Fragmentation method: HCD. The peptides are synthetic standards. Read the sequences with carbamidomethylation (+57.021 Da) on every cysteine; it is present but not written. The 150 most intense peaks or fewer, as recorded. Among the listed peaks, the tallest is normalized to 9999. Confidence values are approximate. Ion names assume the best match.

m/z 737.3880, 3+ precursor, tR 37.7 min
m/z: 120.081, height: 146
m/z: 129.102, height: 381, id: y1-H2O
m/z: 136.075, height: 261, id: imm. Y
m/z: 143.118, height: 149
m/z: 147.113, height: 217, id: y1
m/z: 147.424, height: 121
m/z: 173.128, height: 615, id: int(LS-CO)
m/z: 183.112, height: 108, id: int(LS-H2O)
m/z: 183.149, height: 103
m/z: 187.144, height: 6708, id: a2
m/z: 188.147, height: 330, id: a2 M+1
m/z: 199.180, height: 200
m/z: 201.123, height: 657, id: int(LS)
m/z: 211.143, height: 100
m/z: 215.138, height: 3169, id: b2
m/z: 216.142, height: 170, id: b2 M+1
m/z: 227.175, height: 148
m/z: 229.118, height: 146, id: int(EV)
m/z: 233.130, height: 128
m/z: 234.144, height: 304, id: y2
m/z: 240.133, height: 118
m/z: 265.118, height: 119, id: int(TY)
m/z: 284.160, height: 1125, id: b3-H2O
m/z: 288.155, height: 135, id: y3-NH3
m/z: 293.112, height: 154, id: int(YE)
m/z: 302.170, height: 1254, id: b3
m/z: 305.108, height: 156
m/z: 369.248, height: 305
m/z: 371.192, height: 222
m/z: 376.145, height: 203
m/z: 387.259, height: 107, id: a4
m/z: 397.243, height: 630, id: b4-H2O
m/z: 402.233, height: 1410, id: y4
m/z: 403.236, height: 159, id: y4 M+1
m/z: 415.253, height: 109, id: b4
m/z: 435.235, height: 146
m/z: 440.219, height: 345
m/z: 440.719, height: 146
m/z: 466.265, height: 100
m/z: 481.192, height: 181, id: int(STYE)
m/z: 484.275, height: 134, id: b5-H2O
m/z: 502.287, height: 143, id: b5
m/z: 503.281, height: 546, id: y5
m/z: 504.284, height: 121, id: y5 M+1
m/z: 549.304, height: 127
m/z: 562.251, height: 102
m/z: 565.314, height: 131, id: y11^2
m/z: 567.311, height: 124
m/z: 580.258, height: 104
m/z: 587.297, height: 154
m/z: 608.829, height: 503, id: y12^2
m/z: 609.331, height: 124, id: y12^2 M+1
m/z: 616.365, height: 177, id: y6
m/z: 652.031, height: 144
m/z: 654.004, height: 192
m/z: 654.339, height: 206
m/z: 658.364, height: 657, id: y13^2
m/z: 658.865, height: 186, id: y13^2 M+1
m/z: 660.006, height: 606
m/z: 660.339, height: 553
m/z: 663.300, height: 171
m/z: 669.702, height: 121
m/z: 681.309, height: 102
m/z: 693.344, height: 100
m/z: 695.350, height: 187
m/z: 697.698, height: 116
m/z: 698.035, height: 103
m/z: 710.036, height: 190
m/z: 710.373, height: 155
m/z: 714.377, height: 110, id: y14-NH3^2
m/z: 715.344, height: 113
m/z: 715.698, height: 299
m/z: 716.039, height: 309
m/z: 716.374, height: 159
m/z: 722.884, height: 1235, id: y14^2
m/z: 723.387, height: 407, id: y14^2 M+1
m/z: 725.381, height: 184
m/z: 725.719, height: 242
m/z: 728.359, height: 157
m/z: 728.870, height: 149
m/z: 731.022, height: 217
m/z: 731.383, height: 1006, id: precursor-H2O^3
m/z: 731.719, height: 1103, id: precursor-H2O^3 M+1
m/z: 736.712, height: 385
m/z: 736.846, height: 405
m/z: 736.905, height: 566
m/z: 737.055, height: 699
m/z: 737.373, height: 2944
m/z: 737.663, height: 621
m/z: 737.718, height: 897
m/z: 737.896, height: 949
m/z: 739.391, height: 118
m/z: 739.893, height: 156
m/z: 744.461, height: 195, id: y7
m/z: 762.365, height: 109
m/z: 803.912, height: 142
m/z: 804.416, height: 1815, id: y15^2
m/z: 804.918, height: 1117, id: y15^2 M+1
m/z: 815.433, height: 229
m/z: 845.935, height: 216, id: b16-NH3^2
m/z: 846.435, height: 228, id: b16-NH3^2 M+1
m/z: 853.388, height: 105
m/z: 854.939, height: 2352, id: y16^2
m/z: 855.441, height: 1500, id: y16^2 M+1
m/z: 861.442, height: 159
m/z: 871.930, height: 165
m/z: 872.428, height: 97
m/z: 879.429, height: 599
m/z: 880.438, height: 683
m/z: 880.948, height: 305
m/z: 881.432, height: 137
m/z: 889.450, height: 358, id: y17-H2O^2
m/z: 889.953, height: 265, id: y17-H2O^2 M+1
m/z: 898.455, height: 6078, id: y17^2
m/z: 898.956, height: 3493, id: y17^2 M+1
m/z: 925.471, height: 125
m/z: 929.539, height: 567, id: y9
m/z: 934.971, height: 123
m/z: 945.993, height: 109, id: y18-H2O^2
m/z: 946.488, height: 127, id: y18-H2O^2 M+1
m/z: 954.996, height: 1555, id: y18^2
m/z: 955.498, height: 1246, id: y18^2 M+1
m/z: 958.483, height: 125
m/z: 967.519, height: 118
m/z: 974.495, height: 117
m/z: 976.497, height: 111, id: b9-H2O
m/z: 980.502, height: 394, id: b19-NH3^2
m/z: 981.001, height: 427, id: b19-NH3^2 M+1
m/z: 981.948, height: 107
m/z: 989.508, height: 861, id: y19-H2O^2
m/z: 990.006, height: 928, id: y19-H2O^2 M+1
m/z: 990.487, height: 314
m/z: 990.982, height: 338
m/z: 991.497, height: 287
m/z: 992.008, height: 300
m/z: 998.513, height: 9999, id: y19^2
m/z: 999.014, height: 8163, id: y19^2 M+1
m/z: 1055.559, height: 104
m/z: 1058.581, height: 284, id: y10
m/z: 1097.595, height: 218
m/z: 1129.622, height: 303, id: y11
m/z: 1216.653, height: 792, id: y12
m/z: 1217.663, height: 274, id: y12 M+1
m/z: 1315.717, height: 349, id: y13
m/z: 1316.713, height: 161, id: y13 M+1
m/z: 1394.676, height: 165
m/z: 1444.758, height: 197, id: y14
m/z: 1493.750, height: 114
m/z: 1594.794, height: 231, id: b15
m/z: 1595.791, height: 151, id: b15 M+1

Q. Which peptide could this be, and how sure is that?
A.
- TLSLSTYEVSAEGQKITPASK	almost certain

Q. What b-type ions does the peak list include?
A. b2, b3, b4, b5 and b15.

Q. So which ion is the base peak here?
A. The signal at m/z 998.513 is annotated y19^2: the last 19 residues (SLSTYEVSAEGQKITPASK), charge 2+.